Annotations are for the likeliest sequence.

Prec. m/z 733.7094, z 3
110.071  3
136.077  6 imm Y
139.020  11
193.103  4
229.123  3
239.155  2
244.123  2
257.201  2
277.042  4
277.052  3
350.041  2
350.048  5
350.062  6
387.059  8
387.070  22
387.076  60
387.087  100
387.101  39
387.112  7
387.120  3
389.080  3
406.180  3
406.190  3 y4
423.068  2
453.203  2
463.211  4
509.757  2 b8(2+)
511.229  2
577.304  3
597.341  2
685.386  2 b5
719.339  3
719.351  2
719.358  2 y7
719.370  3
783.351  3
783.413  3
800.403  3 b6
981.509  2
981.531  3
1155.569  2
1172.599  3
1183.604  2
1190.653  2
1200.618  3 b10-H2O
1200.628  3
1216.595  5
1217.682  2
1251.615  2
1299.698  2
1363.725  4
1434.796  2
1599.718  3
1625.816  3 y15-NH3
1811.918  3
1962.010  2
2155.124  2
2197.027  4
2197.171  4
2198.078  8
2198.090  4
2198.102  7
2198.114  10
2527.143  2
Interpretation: WDRVKDFATVYVEAIKDSG
Confidence: 0.90
Next best: none
Modified residues: none; Molecular formula: C100H151N25O31; Precursor mass error: +2.5 ppm; Bond coverage: 5 of 18; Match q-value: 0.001

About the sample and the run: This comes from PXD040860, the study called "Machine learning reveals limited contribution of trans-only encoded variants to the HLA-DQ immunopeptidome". The material is from Homo sapiens. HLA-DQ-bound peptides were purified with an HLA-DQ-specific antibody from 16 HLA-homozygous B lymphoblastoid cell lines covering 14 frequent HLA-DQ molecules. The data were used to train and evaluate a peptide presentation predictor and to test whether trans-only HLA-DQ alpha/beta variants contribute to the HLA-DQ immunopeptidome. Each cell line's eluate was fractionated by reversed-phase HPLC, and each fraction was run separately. Sample details: run type: fraction series; strain: IHW09052; material: HLA-homozygous B lymphoblastoid cells; medium: RPMI with 15% fetal bovine serum and sodium pyruvate; extract: HLA-DQ-bound peptides (SPVL3 antibody affinity eluate); fraction: RP-HPLC fraction 24. A protease was not used on the sample before the peptides were measured. Instrument of acquisition: TripleTOF 5600.